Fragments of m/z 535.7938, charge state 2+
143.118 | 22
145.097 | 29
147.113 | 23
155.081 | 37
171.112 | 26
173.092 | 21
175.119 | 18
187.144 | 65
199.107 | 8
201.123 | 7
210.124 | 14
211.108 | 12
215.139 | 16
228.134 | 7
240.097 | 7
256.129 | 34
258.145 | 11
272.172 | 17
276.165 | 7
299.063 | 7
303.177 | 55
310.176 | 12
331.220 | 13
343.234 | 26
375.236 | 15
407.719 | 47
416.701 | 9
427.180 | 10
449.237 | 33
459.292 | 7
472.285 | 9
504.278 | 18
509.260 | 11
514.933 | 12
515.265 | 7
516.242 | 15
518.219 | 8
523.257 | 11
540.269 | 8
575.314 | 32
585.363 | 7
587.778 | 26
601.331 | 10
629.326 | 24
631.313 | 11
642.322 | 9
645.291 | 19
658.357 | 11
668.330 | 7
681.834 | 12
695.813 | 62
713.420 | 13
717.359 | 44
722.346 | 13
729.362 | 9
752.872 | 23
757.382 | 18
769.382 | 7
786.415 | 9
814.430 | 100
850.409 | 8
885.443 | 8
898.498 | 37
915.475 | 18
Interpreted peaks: y1 at 147.113, y3 at 343.234, y5 at 585.363, y6 at 713.420, y8 at 898.498, b2 at 173.092, b2-H2O at 155.081, a2 at 145.097
Proposed sequence: TAGQQLEPVK
P(correct): 99%
Close rivals: none close
Modified residues: none | Formula: C46H79N13O16 | Monoisotopic mass: 1069.5768 Da | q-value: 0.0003 | Measured neutral mass: 1069.573 Da
Further peaks fit a co-eluting peptide: ERETLQQM[Oxidation]AEVTR, 3+, precursor 536.27. Ions: y1 at 175.119, y2 at 276.165, y3 at 375.236, y4 at 504.278, b4 at 516.242, y5 at 575.314, b5 at 629.326, y6 at 722.346, b6 at 757.382, y7 at 850.409, b7 at 885.443

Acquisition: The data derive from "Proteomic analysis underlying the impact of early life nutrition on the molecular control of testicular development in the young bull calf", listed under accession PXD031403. This one is from Bos taurus. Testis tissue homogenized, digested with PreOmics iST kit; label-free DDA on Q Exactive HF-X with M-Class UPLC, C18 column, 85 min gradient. The sample: material: testes parenchyma. Proteolytic enzyme: trypsin. Peptide fragmentation: HCD.